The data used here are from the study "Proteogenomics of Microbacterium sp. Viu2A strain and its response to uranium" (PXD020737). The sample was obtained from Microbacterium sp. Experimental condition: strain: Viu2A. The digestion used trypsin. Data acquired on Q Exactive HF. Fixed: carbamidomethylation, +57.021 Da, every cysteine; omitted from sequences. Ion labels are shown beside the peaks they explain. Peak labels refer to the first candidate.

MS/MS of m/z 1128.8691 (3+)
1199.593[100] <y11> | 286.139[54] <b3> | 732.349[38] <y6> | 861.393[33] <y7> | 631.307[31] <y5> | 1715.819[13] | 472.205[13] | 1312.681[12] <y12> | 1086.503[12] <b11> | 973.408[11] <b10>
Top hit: DAVVDASADEIVEEQVADESIAPAVETPEETR - probable
Explained intensity: 92% | Backbone bonds with an ion: 8 of 31 | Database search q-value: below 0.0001 | Precursor neutral mass: 3383.585 Da